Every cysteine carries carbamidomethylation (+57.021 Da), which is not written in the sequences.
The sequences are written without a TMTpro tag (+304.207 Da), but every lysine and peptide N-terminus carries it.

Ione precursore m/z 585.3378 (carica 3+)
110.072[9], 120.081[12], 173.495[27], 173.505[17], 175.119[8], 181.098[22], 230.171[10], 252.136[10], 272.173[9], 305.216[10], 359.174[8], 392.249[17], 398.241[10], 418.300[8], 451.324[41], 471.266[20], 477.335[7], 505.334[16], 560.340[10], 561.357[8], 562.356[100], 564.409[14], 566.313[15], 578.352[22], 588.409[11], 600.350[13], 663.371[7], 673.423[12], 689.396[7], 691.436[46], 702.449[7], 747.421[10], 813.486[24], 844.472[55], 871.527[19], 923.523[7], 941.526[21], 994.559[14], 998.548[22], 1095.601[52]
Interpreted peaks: 175.119 (y1 +R), 272.173 (y2 +P), 600.350 (y5 +NIT), 747.421 (y6 +F), 844.472 (y7 +P), 941.526 (y8 +P), 471.266 (y8^2), 998.548 (y9 +G), 1095.601 (y10 +P), 392.249 (b1 +S), 505.334 (b2 +L), 562.356 (b3 +G), 813.486 (b6 +PPG), 923.523 (y8-H2O), 477.335 (a2), 252.136 (internal-GPP), 359.174 (internal-PFN), 120.081 (immonium F), 305.216 (intact tag)
Possible identities:
1. SLGPPGPPFNITPR 99%
Elemental formula: C75[13C]7H129N19[15N]2O21
Theoretical neutral mass: 1752.9847 Da
Share of listed intensity explained: 56%
Cleavages seen: 11 of 13
Protein's organism: Mus musculus
Order taken from the database: N10-T12

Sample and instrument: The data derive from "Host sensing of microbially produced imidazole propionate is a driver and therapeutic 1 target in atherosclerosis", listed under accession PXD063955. Sample from Mus musculus. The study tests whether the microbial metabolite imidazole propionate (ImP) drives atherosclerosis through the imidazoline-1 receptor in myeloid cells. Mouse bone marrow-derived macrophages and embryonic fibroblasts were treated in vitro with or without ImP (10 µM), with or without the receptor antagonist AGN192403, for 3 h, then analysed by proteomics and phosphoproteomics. Digestion protease: trypsin. The peptide ions were fragmented by HCD; the mass spectrometer was Orbitrap Fusion.